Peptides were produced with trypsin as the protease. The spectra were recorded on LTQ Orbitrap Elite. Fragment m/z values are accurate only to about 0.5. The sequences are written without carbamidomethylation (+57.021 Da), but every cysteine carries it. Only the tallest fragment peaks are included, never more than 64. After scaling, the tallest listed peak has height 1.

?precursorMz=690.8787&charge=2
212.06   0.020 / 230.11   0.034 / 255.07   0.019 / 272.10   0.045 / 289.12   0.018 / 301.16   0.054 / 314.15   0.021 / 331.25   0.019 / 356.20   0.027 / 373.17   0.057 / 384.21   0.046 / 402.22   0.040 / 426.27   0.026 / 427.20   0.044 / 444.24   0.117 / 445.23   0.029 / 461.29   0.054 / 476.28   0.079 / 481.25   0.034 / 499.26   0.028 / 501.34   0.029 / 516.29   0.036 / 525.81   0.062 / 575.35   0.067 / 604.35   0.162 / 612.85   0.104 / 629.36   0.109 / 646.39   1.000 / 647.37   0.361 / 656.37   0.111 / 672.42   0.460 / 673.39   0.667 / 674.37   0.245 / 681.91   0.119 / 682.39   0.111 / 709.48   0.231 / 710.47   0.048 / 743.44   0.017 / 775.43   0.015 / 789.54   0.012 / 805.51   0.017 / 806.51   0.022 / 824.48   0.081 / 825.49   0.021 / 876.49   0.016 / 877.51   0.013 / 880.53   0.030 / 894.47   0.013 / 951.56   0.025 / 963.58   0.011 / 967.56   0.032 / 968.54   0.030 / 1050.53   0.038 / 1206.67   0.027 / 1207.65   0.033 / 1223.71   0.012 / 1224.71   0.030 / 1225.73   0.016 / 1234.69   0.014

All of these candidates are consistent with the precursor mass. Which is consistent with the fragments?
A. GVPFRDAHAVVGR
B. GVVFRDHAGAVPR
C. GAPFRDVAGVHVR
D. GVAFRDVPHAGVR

A, namely GVPFRDAHAVVGR.

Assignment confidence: 99%
Labelled peaks: 314.15 y3-NH3, 331.25 y3, 373.17 a4, 501.34 y5, 612.85 y11^2, 672.42 b6, 681.91 parent-H2O^2, 709.48 y7, 710.47 y7 iso1, 743.44 b7, 806.51 y8-H2O, 824.48 y8, 825.49 y8 iso1, 880.53 b8, 951.56 b9, 1050.53 b10, 1207.65 y11-NH3, 1224.71 y11, 1225.73 y11 iso1